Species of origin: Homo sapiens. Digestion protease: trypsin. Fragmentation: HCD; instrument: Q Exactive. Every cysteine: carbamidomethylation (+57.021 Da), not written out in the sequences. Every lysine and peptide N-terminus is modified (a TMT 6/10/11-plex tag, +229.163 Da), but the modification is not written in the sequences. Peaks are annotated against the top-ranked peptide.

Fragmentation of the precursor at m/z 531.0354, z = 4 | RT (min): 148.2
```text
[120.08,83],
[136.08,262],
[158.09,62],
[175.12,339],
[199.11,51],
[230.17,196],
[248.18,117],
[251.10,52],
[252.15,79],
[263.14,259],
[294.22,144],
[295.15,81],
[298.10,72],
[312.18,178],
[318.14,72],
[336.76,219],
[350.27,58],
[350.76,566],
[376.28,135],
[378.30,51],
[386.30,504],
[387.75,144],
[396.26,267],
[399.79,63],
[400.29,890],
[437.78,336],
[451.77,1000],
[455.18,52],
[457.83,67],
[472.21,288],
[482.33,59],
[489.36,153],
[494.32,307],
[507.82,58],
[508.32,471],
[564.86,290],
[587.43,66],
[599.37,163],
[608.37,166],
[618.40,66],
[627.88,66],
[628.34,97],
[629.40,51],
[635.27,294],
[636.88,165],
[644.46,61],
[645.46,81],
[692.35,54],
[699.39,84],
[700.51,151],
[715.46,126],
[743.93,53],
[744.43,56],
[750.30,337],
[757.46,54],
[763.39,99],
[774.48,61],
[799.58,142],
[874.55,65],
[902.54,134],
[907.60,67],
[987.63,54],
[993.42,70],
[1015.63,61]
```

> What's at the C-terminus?
It is arginine (R).

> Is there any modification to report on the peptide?
None to report.

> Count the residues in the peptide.
A total of 15 residues.

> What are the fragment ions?
y1 +R = 175.12; y2 +H = 312.18; y3 +C = 472.21; y4 +Y = 635.27; y4++ = 318.14; y5 +D = 750.30; y8 +SGV = 993.42; b4 = 774.48; b4++ = 387.75; b5 +Q = 902.54; b5++ = 451.77; b6 +I = 1015.63; b6++ = 508.32; b7++ +L = 564.86; b8++ +S = 608.37; b9++ +G = 636.88; b11++ +VD = 743.93; y1-NH3 = 158.09; y2-NH3 = 295.15; y3-NH3 = 455.18; b2-NH3 = 482.33; b3-NH3 = 629.40; b4-NH3 = 757.46; b8-H2O++ = 599.37; b9-H2O++ = 627.88; a5 = 874.55; a6 = 987.63; int(CH) = 298.10; imm F = 120.08; imm Y = 136.08; cleaved tag = 230.17; b11++ iso1 = 744.43

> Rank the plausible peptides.
RLFQQILSGVDYCHR [99%]

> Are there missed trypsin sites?
The number of missed sites is 1: after R1.

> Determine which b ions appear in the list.
b4, b5, b6, b7, b8, b9 and b11.

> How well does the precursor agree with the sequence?
The calculated value is m/z 531.0361, and the resulting error is -1.3 ppm.

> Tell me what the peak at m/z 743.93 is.
You are looking at b11++ at m/z 743.93, which corresponds to the first 11 residues (RLFQQILSGVD), charge 2+.